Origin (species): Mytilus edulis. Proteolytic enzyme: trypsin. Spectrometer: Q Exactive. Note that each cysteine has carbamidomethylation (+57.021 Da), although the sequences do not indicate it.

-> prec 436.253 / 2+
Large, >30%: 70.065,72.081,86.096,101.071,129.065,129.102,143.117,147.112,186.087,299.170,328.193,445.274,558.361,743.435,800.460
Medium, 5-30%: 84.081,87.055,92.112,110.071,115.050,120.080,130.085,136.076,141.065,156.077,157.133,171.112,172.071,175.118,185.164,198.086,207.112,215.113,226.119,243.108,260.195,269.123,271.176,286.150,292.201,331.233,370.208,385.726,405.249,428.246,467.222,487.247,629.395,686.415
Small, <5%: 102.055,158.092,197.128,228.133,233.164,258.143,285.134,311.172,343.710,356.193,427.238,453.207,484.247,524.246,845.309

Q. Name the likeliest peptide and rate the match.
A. AGGGALNALK
Certainty: 99%
Other contenders: none in contention

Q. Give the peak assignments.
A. 147.112 y_1, 260.195 y_2, 331.233 y_3, 445.274 y_4, 558.361 y_5, 629.395 y_6, 686.415 y_7, 343.710 y_7^2+, 743.435 y_8, 800.460 y_9, 129.065 b_2, 186.087 b_3, 243.108 b_4, 129.102 y_1-H2O, 130.085 y_1-NH3, 428.246 y_4-NH3, 524.246 b_7-NH3, 101.071 a_2, 158.092 a_3, 215.113 a_4, 115.050 int. GG, 172.071 int. GGG, 228.133 int. LN, 299.170 int. ALN, 356.193 int. GALN, 370.208 int. ALNA, 84.081 imm. K-NH3, 86.096 imm. L/I, 87.055 imm. N